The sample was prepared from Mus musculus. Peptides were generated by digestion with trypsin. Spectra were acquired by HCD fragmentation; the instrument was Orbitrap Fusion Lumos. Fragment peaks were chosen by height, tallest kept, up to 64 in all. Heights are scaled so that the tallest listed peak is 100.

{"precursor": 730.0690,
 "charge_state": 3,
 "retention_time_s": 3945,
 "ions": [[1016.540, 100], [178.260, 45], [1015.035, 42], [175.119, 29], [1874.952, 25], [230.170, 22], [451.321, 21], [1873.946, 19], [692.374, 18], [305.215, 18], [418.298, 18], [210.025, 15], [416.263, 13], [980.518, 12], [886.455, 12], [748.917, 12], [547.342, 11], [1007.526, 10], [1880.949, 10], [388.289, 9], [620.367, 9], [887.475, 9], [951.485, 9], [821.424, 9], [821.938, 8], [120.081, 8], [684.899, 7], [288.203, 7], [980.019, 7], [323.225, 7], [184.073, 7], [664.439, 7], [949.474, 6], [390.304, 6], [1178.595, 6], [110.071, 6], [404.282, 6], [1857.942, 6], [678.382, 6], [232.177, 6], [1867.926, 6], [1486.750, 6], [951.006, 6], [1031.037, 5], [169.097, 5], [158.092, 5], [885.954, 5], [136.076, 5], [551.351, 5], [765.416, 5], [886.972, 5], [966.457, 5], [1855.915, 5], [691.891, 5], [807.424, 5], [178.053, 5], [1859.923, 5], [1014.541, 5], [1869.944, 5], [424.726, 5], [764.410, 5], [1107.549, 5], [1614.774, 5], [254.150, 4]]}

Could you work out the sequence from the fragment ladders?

The neutral mass is 2187.185 Da for the 3+ precursor at m/z 730.0690.

From the C-terminus, the y series, with water plus one proton (19.018) as its origin:
y1 175.119: +156.101 = R
y2 288.203: +113.084 = L/I
y3 416.263: +128.060 = Q
y5 692.374: +276.111 = a gap (could be E + F, in either order)
y7 949.474: +257.100 = a gap (could be A + W, or C(+57.02) + P, or E + Q, in either order)
Interval from the last y ion to the full peptide (MH+): 1238.72 = an unread stretch

From a start of one proton (1.007), the b ions read from the N-terminal end:
b1 418.298: +417.291 = L/I with the terminal +304.21
b2 547.342: +129.044 = E
b3 678.382: +131.040 = M
b4 807.424: +129.042 = E

The complement of y 949.474 lies 432.30 from b 807.424: K(+304.21)

Together the steps give (tmtpro)-LEMEK(tmtpro)<257.100><276.111>QLR, with each open stretch written as its mass. L = Leu or Ile.

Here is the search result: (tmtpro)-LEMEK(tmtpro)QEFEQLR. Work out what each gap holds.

- QE: calculated 257.101, observed 257.100
- FE: calculated 276.111, observed 276.111
Its calculated mass is 2187.185 Da, and the precursor gives 2187.185.

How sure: high, 99%
Explained peaks: {"175.12": "y1", "288.20": "y2", "416.26": "y3", "692.37": "y5", "949.47": "y7", "885.95": "y11^2", "418.30": "b1", "547.34": "b2", "678.38": "b3", "807.42": "b4", "620.37": "b5^2", "748.92": "b7^2", "886.97": "b9^2", "951.01": "b10^2", "158.09": "y1-17", "390.30": "a1", "120.08": "imm(F)", "305.22": "whole tag", "887.48": "b9^2 iso1"}